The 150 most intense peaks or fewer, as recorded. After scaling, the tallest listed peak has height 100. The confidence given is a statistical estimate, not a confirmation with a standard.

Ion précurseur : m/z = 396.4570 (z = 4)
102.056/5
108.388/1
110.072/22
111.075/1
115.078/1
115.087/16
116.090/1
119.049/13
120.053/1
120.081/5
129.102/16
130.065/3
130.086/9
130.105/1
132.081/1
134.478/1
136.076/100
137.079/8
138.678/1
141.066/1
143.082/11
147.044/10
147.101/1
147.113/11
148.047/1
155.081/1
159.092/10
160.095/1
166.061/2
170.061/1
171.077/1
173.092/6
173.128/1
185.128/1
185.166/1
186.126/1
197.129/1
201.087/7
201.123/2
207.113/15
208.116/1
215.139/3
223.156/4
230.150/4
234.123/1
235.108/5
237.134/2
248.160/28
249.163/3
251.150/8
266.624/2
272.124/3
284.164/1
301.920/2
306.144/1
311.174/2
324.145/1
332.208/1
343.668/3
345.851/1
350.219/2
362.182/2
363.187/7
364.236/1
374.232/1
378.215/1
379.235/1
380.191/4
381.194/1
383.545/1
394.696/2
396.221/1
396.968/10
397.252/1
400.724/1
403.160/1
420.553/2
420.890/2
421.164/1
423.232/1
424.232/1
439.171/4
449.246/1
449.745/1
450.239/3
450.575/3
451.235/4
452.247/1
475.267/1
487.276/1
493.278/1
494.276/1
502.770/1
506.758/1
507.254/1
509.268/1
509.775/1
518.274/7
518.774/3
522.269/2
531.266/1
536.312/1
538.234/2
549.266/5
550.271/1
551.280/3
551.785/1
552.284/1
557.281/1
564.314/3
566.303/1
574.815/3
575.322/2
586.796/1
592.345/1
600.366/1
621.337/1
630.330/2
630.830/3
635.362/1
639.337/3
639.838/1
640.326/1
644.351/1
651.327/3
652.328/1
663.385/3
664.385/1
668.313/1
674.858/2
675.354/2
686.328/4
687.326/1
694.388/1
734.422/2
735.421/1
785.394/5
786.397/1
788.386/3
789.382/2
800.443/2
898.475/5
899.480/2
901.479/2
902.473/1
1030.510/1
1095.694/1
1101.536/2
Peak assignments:
ion	m/z
y1 +K	147.113
y5²⁺	284.164
b7	788.386
b7²⁺	394.696
b8 +I	901.479
b8²⁺	451.235
b11²⁺ +DVG	586.796
y1-H2O	129.102
y1-NH3	130.086
y4-H2O	450.239
b4-H2O²⁺	207.113
DVG internal	272.124
E immonium	102.056
Y immonium	136.076
y1-H2O M+1	130.105
Y immonium M+1	137.079
Sequence: KSQSIDEIDVGTYK - 60%
Precursor neutral mass: 1581.799 Da

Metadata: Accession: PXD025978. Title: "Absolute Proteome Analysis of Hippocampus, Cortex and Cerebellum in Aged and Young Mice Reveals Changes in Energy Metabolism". The sample comes from Mus musculus. Sample details: strain: C57BL/10J; extract: SDS lysate, MED FASP LysC and trypsin digest. Cleaved with trypsin. Acquisition details: instrument Q Exactive HF, fragmentation HCD.